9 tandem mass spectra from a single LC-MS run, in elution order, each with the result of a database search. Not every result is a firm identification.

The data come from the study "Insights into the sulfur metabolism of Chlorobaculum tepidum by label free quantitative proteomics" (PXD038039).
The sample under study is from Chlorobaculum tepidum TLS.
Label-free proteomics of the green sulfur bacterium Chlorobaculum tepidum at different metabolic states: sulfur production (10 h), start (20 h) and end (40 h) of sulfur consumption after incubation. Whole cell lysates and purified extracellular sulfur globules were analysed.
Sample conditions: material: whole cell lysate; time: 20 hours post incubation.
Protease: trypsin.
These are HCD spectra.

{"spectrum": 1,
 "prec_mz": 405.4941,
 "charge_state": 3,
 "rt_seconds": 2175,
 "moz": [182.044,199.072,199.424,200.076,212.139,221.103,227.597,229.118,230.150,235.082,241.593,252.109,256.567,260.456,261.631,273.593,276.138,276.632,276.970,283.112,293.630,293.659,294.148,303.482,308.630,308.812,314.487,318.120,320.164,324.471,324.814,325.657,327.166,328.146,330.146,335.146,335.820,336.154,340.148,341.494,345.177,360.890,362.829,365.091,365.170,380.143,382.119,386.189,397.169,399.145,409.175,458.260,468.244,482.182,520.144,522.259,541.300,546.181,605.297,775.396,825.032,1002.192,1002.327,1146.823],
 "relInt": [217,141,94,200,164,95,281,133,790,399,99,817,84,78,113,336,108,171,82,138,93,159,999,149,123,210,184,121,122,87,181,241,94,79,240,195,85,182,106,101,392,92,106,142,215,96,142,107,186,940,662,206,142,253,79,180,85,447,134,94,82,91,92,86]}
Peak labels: -
Matches: no reliable match

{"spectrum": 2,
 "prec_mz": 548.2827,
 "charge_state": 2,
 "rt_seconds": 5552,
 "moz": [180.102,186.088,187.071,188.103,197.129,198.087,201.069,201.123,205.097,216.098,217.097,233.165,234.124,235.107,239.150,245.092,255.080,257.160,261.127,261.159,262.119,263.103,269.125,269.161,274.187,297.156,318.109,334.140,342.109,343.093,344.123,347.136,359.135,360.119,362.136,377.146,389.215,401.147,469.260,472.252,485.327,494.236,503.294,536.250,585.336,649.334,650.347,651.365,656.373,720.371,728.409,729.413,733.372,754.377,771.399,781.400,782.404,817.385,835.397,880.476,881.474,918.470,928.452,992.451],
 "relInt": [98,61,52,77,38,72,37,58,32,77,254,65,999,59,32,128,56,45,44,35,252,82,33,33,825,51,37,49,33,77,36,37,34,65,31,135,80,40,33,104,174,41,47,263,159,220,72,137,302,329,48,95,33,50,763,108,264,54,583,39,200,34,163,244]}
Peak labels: 503.29 (y4+), 781.40 (y6+), 880.48 (y7+), 216.10 (b2+), 198.09 (b2-H2O+), 297.16 (b3-H2O+), 188.10 (a2+)
Matches:
1. NTVMFSQIR 40%
Probably mixed in: NFDALM(ox)DVR [z=2] - 262.12 (b2+), 274.19 (y2+), 377.15 (b3+), 389.22 (y3+), 536.25 (y4+), 649.33 (y5+), 720.37 (y6+), 835.40 (y7+)

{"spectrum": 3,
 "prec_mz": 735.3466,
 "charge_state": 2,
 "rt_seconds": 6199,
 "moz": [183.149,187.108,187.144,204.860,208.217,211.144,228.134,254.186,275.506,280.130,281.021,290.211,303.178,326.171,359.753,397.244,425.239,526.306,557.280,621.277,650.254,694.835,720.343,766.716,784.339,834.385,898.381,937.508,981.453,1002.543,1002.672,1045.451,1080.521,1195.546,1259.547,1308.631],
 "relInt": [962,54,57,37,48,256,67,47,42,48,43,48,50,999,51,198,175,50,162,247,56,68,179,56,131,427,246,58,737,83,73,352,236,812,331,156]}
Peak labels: -
Matches: unassigned

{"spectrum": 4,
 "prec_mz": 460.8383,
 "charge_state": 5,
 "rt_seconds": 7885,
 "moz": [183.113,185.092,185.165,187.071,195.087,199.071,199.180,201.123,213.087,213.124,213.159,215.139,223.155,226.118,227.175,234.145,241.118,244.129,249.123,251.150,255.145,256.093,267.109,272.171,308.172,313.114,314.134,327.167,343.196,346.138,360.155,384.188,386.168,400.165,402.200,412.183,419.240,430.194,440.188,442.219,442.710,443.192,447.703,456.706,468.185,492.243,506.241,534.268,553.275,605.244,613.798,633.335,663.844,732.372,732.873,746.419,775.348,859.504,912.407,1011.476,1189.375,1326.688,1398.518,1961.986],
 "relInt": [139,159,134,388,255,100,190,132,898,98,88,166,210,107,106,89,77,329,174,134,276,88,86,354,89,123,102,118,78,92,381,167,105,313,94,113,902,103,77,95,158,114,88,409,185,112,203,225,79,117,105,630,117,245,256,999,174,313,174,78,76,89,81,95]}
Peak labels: -
Matches: none found

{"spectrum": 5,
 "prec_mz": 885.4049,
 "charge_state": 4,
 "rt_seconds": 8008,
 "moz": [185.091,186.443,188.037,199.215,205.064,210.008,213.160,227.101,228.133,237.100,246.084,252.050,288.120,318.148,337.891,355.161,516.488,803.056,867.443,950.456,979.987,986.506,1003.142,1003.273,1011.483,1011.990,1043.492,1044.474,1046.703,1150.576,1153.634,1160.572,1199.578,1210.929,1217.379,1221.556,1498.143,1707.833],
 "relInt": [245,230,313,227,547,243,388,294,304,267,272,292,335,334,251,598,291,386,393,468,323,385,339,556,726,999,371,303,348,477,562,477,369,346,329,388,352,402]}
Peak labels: -
Matches: not identified

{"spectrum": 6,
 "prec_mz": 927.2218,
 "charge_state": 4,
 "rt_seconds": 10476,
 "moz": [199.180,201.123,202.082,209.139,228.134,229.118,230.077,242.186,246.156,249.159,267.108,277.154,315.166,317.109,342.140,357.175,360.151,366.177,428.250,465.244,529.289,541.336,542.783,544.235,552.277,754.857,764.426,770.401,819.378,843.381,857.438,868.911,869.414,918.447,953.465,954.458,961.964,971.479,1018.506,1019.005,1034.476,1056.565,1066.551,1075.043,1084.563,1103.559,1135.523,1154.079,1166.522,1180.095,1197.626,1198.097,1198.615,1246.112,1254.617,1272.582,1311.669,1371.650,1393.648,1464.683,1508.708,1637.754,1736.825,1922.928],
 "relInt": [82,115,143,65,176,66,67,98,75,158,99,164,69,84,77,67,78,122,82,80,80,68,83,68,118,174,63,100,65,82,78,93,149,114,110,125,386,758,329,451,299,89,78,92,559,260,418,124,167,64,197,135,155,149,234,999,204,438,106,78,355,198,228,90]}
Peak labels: -
Matches: unassigned

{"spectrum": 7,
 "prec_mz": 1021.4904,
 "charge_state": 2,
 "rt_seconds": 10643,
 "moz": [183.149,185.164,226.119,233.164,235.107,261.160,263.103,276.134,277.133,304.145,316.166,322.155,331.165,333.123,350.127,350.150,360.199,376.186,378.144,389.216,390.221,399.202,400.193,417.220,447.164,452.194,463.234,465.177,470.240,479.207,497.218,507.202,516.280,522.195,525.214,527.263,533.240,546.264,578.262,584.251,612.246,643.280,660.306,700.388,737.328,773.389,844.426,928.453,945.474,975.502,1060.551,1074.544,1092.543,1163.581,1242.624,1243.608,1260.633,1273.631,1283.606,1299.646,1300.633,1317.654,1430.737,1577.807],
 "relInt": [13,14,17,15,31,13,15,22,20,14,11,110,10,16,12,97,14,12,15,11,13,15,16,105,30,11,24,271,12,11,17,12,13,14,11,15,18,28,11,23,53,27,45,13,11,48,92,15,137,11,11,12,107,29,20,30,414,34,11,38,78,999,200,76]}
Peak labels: -
Matches: unidentified

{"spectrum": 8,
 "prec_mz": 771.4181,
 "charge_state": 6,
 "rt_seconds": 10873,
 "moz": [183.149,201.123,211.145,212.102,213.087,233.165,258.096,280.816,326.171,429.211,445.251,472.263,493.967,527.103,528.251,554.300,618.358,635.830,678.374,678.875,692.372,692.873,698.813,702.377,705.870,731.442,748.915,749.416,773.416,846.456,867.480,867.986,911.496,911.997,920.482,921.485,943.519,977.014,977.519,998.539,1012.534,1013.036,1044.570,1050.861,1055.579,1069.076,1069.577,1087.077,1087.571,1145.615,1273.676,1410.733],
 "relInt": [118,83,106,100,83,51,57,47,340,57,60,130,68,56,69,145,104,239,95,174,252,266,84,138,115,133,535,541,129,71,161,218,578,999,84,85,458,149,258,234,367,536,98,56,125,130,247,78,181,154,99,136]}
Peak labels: 618.36 (y5+), 731.44 (y6+), 943.52 (y8+), 472.26 (y8++), 1044.57 (y9+), 1145.62 (y10+), 1273.68 (y11+), 1410.73 (y12+), 705.87 (y12++), 867.48 (y15++), 1087.08 (y20++), 554.30 (b10++), 635.83 (b11++), 692.37 (b12++), 748.92 (b13++), 911.50 (b16++), 977.01 (b17++), 1012.53 (b18++), 1069.08 (b19++), 183.15 (int(LP-CO)), 201.12 (int(IS)), 211.15 (int(LP)), 212.10 (int(PN)), 213.09 (int(PD)), 326.17 (int(PVE)), 528.25 (int(PIDMA)), 692.87 (b12++ isotope), 749.42 (b13++ isotope), 867.99 (y15++ isotope), 912.00 (b16++ isotope), 977.52 (b17++ isotope), 1013.04 (b18++ isotope), 1069.58 (b19++ isotope), 1087.57 (y20++ isotope)
Matches:
1. RRPVPVEGSEYILPIDMAIISIGNGPNPLIHQTTPDIEVSKR picked at isotope +1 90%
Elemental formula: C205H337N57O62S
Calculated monoisotopic mass: 4621.4690 Da

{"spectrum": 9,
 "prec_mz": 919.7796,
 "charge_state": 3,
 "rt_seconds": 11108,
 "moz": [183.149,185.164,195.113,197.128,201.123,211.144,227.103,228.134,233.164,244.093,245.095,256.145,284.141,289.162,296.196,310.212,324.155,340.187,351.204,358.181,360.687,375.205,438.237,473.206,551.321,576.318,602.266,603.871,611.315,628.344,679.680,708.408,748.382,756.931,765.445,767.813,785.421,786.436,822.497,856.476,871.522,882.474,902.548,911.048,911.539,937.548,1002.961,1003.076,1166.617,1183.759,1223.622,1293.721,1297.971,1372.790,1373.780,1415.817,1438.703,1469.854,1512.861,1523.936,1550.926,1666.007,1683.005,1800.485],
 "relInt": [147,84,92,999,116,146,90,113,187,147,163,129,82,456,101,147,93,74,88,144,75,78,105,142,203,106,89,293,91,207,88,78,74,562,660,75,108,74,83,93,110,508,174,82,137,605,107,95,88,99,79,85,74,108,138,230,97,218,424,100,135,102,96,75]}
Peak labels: -
Matches: none found
Seems to contain ions of: FLNETPM(ox)LDQLESGPWPSFISGFK [z=3] - 351.20 (y3+), 375.21 (b3+), 438.24 (y4+), 551.32 (y5+), 785.42 (y7+), 882.47 (y8+), 1438.70 (y13+)